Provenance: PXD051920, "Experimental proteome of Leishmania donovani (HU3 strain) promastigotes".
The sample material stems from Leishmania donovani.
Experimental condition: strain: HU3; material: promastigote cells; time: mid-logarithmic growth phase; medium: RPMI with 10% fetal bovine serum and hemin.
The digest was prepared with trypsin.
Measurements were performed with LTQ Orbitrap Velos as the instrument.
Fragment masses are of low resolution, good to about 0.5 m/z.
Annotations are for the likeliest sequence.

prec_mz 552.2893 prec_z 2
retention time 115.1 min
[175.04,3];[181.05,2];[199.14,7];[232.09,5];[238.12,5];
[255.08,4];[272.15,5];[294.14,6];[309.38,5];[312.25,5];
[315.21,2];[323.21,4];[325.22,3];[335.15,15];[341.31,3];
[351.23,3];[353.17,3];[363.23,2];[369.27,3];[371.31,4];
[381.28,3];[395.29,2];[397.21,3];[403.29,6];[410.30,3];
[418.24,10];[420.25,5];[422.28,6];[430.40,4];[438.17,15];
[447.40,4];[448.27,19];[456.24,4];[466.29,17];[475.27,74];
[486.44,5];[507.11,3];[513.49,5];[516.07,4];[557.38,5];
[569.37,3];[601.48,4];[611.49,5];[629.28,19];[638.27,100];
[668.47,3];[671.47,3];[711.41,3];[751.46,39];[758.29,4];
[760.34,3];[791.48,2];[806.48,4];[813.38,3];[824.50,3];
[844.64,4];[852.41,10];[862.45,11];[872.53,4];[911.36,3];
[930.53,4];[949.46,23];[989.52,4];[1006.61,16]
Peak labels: {"y1": 175.04, "y2": 232.09, "y3": 418.24, "y4": 475.27, "y5": 638.27, "y6": 751.46, "y7": 852.41, "y8": 949.46, "y9": 1006.61, "b4": 353.17, "b5": 466.29, "b6": 629.28, "b8": 872.53, "y9-NH3": 989.52, "b4-H2O": 335.15, "b5-H2O": 448.27, "b9-H2O": 911.36, "a4": 325.22, "a5": 438.17}
Possible peptides:
- PGPTLYGWGR (prob. 0.99)
Calculated mass: 1102.5560 Da; Mass error: +7.3 ppm; Cleavages seen: 9 of 9; Residues whose order the peaks leave open: none